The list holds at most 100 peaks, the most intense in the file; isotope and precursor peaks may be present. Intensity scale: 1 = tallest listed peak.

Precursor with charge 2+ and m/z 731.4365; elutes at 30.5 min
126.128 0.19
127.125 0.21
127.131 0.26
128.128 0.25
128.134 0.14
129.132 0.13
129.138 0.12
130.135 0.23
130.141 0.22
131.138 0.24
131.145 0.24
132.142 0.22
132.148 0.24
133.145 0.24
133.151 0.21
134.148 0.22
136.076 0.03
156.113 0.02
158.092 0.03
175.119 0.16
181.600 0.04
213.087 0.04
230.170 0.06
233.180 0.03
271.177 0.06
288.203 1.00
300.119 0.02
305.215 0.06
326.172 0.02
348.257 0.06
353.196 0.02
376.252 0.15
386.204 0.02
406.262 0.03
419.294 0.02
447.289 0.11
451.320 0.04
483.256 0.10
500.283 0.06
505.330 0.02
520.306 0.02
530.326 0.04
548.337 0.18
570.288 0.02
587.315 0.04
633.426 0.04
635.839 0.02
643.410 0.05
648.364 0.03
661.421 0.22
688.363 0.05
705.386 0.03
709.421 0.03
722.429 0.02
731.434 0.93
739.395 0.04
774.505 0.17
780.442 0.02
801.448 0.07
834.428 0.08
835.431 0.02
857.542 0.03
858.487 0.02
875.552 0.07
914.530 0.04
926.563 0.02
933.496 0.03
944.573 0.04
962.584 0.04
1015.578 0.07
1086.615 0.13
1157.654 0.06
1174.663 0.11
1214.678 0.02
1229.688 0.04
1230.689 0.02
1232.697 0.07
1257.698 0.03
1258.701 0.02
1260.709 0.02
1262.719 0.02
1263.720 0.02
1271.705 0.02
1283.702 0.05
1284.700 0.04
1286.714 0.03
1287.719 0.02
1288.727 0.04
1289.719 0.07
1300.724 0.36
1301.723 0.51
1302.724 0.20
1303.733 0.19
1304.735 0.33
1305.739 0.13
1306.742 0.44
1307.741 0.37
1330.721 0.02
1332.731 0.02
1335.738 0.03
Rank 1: (tmtpro)-AATILTSPDLR 99%
Modifications: a TMTpro tag on the N-terminus
Elemental formula: C58[13C]7H113N15[15N]2O20
Mass error: +4.2 ppm
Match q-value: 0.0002
Protein match: Aspartate aminotransferase, mitochondrial (Got2, P05202)
Cleavage: one end was not made by the enzyme
Labelled peaks:
126.128 reporter ion
127.125 reporter ion
127.131 reporter ion
128.128 reporter ion
128.134 reporter ion
129.132 reporter ion
129.138 reporter ion
130.135 reporter ion
130.141 reporter ion
131.138 reporter ion
131.145 reporter ion
132.142 reporter ion
132.148 reporter ion
133.145 reporter ion
133.151 reporter ion
134.148 reporter ion
158.092 y1-NH3
175.119 y1
213.087 internal PD
271.177 y2-NH3
288.203 y2
300.119 internal SPD
305.215 tag ion
326.172 internal PDL
348.257 a1
376.252 b1
386.204 y3-NH3
419.294 a2
447.289 b2
483.256 y4-NH3
500.283 y4
530.326 b3-H2O
548.337 b3
570.288 y5-NH3
587.315 y5
633.426 a4
643.410 b4-H2O
661.421 b4
688.363 y6
722.429 precursor-H2O 2+
731.434 precursor 2+
774.505 b5
801.448 y7
857.542 b6-H2O
875.552 b6
914.530 y8
944.573 b7-H2O
962.584 b7
1015.578 y9
1086.615 y10
1174.663 b9

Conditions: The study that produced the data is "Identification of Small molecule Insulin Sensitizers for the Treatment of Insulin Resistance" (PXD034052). Sample origin: Mus musculus. The sample: multiplex: pooled TMTpro-16plex channels of mixed experimental conditions. The proteins had been digested by trypsin. Precursors were fragmented using HCD; instrument: Orbitrap Eclipse.